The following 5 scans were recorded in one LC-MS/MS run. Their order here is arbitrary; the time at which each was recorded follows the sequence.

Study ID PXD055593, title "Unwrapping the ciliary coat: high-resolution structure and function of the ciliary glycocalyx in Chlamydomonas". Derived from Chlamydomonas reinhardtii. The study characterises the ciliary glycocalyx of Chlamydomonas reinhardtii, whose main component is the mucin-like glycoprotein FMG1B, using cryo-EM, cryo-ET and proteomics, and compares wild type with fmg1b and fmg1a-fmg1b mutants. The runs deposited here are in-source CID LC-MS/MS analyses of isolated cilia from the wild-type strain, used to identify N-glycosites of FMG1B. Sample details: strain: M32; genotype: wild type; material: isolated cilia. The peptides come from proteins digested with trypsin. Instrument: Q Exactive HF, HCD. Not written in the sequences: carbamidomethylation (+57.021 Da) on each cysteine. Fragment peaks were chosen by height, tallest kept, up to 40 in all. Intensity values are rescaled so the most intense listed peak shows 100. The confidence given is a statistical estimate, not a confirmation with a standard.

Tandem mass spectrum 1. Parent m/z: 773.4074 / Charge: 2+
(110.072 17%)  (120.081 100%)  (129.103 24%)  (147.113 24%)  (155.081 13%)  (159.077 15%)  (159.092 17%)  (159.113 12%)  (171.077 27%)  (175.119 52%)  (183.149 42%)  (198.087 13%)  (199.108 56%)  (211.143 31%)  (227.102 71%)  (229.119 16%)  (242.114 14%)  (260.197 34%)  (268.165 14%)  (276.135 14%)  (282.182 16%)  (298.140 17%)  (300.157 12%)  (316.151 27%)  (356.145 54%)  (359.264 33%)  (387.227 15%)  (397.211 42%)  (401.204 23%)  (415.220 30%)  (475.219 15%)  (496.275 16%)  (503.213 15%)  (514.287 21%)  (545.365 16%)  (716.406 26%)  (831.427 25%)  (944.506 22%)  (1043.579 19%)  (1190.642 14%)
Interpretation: PEEFVIDTALQQR - 0.99
Annotation: 120.08 [imm F], 175.12 [y(1)], 199.11 [a(2)], 227.10 [b(2)], 229.12 [int. ID], 356.15 [b(3)], 401.20 [int. IDTA], 475.22 [a(4)], 503.21 [b(4)], 716.41 [y(6)], 831.43 [y(7)], 944.51 [y(8)], 1043.58 [y(9)], 1190.64 [y(10)]
tR = 169.4 min

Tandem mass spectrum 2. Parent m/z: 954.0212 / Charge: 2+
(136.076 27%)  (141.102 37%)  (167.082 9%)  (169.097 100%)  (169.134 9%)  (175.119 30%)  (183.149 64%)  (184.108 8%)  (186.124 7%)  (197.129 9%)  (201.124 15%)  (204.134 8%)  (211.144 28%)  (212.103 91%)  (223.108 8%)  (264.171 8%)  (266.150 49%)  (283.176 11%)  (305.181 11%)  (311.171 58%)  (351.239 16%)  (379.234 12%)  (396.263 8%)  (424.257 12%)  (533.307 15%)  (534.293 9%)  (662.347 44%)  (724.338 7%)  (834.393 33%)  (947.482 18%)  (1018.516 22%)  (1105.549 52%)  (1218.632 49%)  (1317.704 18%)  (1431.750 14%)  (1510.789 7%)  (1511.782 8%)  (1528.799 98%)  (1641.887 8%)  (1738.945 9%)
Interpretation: PAPLPNVLSALGDESASLR - 0.99
Annotation: 141.10 [a(2)], 169.10 [b(2)], 175.12 [y(1)], 183.15 [int. PL-CO], 184.11 [int. PN-CO], 201.12 [int. LS], 211.14 [int. PL], 212.10 [int. PN], 266.15 [b(3)], 311.17 [int. PNV], 351.24 [a(4)], 379.23 [b(4)], 424.26 [int. LPNV], 533.31 [y(5)], 662.35 [y(6)], 834.39 [y(8)], 947.48 [y(9)], 1018.52 [y(10)], 1105.55 [y(11)], 1218.63 [y(12)], 1317.70 [y(13)], 1431.75 [y(14)], 1510.79 [y(15)-H2O], 1511.78 [y(15)-NH3], 1528.80 [y(15)], 1641.89 [y(16)], 1738.95 [y(17)]
tR = 169.4 min

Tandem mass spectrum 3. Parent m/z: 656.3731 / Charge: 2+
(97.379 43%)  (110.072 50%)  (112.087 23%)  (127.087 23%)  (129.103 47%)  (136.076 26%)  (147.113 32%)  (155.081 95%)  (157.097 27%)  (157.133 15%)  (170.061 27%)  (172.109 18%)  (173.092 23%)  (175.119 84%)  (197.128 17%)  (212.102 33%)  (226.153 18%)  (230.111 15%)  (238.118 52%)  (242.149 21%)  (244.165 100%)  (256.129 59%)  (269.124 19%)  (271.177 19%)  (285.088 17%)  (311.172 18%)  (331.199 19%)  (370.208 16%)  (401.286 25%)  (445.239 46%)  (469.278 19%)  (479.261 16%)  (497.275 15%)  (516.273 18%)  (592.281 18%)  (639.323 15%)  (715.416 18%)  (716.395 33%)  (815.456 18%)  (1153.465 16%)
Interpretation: PGTAGLVSLAGGSPK - 0.99
Annotation: 127.09 [a(2)], 129.10 [y(1)-H2O], 147.11 [y(1)], 155.08 [b(2)], 173.09 [int. TA], 212.10 [int. GTA-H2O], 226.15 [y(2)-H2O], 230.11 [int. GTA], 238.12 [b(3)-H2O], 242.15 [int. AGL], 244.17 [y(2)], 256.13 [b(3)], 331.20 [y(3)], 370.21 [y(4)-H2O], 445.24 [y(5)], 469.28 [a(6)], 479.26 [b(6)-H2O], 497.28 [b(6)], 516.27 [y(6)], 716.40 [y(8)], 815.46 [y(9)]
tR = 96.8 min

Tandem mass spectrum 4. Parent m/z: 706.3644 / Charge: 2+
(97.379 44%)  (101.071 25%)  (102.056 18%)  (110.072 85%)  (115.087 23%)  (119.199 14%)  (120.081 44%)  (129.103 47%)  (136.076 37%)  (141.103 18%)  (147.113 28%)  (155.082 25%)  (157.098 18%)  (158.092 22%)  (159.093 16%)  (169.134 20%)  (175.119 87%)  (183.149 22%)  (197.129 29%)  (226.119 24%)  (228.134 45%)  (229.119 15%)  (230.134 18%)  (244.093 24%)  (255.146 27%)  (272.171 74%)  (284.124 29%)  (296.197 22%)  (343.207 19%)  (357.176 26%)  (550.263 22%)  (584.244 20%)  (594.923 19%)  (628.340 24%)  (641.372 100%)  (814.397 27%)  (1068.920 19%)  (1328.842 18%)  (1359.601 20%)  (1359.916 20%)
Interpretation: INELQGEGEVAPR - 0.99
Annotation: 101.07 [imm Q], 102.06 [imm E], 158.09 [y(1)-NH3], 175.12 [y(1)], 228.13 [b(2)], 244.09 [int. GEG], 255.15 [y(2)-NH3], 272.17 [y(2)], 343.21 [y(3)], 357.18 [b(3)], 628.34 [y(6)], 814.40 [y(8)]
tR = 101.4 min

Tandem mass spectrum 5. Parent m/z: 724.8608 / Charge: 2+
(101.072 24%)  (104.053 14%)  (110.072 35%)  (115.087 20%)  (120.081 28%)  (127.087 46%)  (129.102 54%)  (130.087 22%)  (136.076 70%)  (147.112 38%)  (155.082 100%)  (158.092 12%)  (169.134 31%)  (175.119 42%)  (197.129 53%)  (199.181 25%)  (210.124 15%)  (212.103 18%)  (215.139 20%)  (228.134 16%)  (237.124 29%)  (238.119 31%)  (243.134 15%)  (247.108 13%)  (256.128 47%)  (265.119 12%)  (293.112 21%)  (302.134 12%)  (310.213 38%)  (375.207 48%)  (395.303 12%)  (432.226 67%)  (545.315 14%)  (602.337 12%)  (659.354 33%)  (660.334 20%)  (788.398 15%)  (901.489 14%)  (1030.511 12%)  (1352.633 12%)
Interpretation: PGTYELEGGLGPMK - 0.99
Annotation: 104.05 [imm M], 127.09 [a(2)], 129.10 [y(1)-H2O], 130.09 [y(1)-NH3], 136.08 [imm Y], 147.11 [y(1)], 155.08 [b(2)], 215.14 [int. EL-CO], 228.13 [a(3)], 237.12 [int. TY-CO], 238.12 [b(3)-H2O], 243.13 [int. EL], 247.11 [int. TY-H2O], 256.13 [b(3)], 265.12 [int. TY], 293.11 [int. YE], 375.21 [y(3)], 432.23 [y(4)], 545.32 [y(5)], 602.34 [y(6)], 659.35 [y(7)], 788.40 [y(8)], 901.49 [y(9)], 1030.51 [y(10)]
tR = 112.0 min